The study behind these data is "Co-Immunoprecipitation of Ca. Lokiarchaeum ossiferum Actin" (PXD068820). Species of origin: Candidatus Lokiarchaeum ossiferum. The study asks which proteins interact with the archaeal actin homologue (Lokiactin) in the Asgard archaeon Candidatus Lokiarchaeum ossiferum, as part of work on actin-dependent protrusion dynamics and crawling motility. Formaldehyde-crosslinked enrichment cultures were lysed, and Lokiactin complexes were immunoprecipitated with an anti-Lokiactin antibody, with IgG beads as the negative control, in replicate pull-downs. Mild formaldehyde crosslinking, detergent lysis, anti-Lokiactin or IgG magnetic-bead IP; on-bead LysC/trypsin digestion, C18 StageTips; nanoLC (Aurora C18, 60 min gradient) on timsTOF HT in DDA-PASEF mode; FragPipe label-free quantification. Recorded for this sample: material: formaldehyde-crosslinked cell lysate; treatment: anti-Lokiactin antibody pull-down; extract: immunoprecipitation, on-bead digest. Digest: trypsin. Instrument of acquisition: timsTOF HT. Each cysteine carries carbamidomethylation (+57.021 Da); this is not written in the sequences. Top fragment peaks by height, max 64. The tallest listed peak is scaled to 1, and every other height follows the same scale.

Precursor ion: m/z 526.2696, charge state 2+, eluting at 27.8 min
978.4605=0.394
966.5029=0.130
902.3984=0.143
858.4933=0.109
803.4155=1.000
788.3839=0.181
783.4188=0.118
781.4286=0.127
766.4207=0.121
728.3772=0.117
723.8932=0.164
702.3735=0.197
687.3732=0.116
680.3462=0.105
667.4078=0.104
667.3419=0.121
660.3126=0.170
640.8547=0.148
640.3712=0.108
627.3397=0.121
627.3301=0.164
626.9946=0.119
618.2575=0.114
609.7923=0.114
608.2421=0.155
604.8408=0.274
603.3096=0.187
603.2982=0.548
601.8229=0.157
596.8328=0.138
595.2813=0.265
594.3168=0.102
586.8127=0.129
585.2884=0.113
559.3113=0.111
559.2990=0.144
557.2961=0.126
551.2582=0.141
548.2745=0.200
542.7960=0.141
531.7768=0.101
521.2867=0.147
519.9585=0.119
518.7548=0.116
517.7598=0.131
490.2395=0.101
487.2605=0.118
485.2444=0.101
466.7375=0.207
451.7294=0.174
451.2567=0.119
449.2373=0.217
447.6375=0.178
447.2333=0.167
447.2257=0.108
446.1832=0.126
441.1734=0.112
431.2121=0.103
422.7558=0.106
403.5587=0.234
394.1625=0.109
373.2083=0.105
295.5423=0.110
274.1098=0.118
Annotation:
803.4155	y7
603.2982	y5
449.2373	b4
466.7375	y8-H2O^2
702.3735	y6
517.7598	p-NH3^2
585.2884	y5-H2O
373.2083	y3
431.2121	internal-TVTE
Interpretation: TFTVTEKPE
Estimated confidence: very high, 98%
Modified residues: none
Molecular formula: C47H74N10O17
Theoretical neutral mass: 1050.5233 Da
Precursor mass error: +1.2 ppm
Intensity explained: 25%
Protein's organism: Streptococcus sp.
Measured neutral mass: 1050.525 Da
Termini: one end was not made by the enzyme